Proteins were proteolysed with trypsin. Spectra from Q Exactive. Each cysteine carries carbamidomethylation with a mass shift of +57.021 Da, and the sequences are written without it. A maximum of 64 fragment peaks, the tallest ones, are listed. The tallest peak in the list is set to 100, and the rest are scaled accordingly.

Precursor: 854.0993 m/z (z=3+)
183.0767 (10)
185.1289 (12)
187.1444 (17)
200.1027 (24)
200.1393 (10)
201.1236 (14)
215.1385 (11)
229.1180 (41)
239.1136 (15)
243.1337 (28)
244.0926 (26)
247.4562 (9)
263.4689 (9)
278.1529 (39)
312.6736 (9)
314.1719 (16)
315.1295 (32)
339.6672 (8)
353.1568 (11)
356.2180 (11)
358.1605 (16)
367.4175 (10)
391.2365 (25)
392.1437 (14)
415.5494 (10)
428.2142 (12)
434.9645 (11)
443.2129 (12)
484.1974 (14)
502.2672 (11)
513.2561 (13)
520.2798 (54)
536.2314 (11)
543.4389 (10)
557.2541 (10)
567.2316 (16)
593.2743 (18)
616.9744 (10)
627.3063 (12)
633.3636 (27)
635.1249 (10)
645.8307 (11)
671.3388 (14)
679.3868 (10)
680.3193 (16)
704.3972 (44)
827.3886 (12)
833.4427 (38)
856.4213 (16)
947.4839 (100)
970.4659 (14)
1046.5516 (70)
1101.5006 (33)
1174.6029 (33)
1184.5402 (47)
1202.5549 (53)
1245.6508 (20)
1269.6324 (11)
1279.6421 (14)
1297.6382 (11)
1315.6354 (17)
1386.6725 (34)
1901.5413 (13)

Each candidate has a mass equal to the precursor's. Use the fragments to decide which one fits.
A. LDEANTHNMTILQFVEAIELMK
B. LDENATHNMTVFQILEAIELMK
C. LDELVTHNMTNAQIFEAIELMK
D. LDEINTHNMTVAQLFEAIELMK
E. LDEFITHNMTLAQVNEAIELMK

Option E. For the b and y ions, the match counts are 8 for A, 8 for B, 8 for C, 8 for D and 18 for E.

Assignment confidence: 99%
What each peak is: y_8 (947.4839); y_9 (1046.5516); y_4 (520.2798); b_10 (1202.5549); b_10-H2O (1184.5402); y_6 (704.3972); b_2 (229.1180); y_2 (278.1529); y_7 (833.4427); b_12 (1386.6725); b_9 (1101.5006); y_10 (1174.6029); int. NEA (315.1295); int. IE (243.1337); y_5 (633.3636); int. NE (244.0926); y_3 (391.2365); int. AQ (200.1027); y_11 (1245.6508); int. IT-CO (187.1444); b_11 (1315.6354); b_3 (358.1605); b_7 (856.4213); int. EAI (314.1719); int. TH (239.1136); a_2 (201.1236); b_8 (970.4659); int. DEF (392.1437); int. THNM (484.1974); int. NEAI (428.2142); int. LA (185.1289); int. EAIE (443.2129); int. IT (215.1385); y_4-H2O (502.2672); int. IEL (356.2180); int. THN (353.1568)